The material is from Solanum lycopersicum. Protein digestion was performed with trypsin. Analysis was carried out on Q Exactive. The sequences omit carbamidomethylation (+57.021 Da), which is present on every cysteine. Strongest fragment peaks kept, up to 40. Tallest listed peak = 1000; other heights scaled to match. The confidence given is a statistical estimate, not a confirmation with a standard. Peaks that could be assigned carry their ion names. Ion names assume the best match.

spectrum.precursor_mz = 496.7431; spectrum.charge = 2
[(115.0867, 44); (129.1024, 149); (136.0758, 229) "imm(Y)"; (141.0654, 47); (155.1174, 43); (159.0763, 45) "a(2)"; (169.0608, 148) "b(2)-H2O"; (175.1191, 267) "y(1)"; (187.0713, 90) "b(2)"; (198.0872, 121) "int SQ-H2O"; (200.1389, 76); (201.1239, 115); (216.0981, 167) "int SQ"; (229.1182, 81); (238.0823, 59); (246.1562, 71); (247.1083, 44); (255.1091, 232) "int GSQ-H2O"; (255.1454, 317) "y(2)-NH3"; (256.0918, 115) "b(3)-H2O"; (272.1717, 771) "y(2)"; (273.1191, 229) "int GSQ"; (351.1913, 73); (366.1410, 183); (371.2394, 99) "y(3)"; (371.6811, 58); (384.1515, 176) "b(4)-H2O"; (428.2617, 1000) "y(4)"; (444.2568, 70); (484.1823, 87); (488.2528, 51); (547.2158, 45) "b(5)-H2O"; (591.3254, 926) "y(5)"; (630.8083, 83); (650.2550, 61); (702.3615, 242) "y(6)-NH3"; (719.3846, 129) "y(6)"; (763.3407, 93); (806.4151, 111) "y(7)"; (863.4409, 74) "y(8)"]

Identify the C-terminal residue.
Arginine, written R.

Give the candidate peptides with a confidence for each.
EGSQYGVPR
Chance of being right: 99%

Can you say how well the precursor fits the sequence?
Calc. m/z 496.7434, error -0.7 ppm.

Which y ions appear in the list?
y1, y2, y3, y4, y5, y6, y7 and y8.

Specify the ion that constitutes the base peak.
The ion y(4) gives the peak at m/z 428.2617; it corresponds to the last 4 residues (GVPR), charge 1+.